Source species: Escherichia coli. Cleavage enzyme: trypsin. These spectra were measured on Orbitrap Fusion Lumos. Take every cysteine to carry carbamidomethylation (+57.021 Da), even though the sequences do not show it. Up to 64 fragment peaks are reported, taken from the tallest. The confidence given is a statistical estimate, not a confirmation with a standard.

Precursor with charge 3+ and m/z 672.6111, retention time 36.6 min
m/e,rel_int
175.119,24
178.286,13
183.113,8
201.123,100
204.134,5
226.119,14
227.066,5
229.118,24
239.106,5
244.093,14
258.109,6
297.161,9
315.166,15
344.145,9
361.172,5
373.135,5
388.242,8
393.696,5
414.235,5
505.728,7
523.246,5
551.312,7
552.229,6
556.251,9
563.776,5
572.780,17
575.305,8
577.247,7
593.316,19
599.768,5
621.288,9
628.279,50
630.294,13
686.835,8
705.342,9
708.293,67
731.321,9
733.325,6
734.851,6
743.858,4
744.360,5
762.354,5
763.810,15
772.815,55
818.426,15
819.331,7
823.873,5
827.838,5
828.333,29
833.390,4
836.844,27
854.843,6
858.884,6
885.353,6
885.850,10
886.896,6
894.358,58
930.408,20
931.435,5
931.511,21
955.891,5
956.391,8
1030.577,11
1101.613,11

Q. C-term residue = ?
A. R (arginine).

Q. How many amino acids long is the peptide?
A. Number of residues: 17.

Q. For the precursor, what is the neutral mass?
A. The calculation (m/z − 1.00728) × 3 returns 2014.811 Da.

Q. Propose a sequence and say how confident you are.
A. DLDQECGSTCAADFRDR - very strong

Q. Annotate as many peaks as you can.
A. y1 175.119, a2 201.123, b2 229.118, int DQ 244.093, int QE 258.109, y4++ 297.161, b3 344.145, int DQE 373.135, y8++ 505.728, y9++ 556.251, y4-H2O 575.305, y4 593.316, y10++ 599.768, y11++ 628.279, y12++ 708.293, y6-NH3 762.354, y13-H2O++ 763.810, y13++ 772.815, y14-H2O++ 827.838, y14-NH3++ 828.333, y7-NH3 833.390, y14++ 836.844, b15-H2O++ 854.843, y15-H2O++ 885.353, y15-NH3++ 885.850, y15++ 894.358

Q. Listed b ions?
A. b2 and b3.